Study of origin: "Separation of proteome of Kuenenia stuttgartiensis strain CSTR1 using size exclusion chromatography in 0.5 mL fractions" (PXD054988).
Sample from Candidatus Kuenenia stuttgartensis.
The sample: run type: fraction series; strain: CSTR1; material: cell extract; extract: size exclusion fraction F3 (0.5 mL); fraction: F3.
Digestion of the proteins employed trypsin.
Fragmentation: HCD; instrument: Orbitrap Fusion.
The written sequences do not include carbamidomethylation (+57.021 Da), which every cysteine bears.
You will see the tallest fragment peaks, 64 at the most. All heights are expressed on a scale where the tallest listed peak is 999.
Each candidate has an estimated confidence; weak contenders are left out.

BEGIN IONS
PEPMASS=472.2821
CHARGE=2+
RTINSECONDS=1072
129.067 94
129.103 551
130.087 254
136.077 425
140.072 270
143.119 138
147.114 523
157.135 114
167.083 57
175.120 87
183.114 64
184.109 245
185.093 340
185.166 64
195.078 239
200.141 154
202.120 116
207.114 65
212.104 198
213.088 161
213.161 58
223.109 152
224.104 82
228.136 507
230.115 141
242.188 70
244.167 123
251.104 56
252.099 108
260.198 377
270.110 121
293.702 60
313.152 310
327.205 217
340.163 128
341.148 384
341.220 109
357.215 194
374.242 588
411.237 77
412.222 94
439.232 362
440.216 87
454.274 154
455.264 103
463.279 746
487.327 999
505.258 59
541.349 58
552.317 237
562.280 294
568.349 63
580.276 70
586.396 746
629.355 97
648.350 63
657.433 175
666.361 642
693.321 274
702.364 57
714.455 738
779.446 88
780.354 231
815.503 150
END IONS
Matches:
- QTGAVINIK (99%)
Modifications: none | Chemical formula: C41H74N12O13 | Theoretical neutral mass: 942.5498 Da | Error: -0.2 ppm | Share of listed intensity explained: 70% | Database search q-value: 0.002 | Protein's organism: Kuenenia stuttgartiensis | Termini: one end was not made by the enzyme | Order not fixed by the main ion series: none
Annotation:
- 147.114: y1
- 260.198: y2
- 374.242: y3
- 487.327: y4
- 244.167: y4^2
- 586.396: y5
- 293.702: y5^2
- 657.433: y6
- 714.455: y7
- 815.503: y8
- 230.115: b2
- 129.103: y1-18
- 130.087: y1-17
- 242.188: y2-18
- 357.215: y3-17
- 212.104: b2-18
- 213.088: b2-17
- 270.110: b3-17
- 340.163: b4-18
- 341.148: b4-17
- 439.232: b5-18
- 440.216: b5-17
- 552.317: b6-18
- 666.361: b7-18
- 779.446: b8-18
- 202.120: a2
- 463.279: prec-18^2
- 129.067: int(GA)
- 185.166: int(VI-28)
- 200.141: int(IN-28)
- 213.161: int(VI)
- 228.136: int(IN)
- 327.205: int(VIN)
- 341.220: int(INI)